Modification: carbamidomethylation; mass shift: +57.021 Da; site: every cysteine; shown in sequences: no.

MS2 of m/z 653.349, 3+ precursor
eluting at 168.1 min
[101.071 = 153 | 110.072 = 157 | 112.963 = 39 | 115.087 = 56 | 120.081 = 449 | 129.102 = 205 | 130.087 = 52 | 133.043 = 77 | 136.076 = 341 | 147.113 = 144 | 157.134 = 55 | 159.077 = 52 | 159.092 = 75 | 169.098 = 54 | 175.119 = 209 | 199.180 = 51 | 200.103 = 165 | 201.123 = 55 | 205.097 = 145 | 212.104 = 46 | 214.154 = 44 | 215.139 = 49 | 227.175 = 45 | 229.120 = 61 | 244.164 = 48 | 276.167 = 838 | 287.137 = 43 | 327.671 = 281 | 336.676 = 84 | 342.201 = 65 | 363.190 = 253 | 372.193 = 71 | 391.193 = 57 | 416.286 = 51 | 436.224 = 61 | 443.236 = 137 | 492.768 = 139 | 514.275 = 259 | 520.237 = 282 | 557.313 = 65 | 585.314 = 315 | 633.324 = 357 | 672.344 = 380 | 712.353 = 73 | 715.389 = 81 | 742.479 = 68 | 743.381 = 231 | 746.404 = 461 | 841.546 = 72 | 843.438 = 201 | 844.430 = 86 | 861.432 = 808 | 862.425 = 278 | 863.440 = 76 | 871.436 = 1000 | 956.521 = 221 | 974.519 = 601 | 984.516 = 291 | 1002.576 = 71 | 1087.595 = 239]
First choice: R[Methyl]SGGAAASAQIIDLLEDTR
Confidence: more likely than not, 80%
Close rivals: another sequence or form [less likely, 20%]
Observed mass: 1957.025 Da
Ions assigned: 871.436 -> b10, 276.167 -> y2, 861.432 -> y7, 974.519 -> y8, 746.404 -> y6, 672.344 -> b8, 633.324 -> y5, 585.314 -> b7, 984.516 -> b11, 520.237 -> y4, 327.671 -> b8-H2O^2, 514.275 -> b6, 363.190 -> b9-H2O^2, 1087.595 -> y9, 743.381 -> b9, 175.119 -> y1, 200.103 -> internal AQ, 101.071 -> immonium Q, 492.768 -> b11^2, 443.236 -> b5, 336.676 -> b8^2, 715.389 -> a9, 557.313 -> a7, 342.201 -> internal IID, 436.224 -> b10^2, 229.120 -> internal ID, 391.193 -> y3, 201.123 -> internal ID-CO, 159.077 -> internal AS, 199.180 -> internal II-CO, 227.175 -> internal II, 287.137 -> internal SAQ

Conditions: Digestion: trypsin. MS/MS acquired on Q Exactive.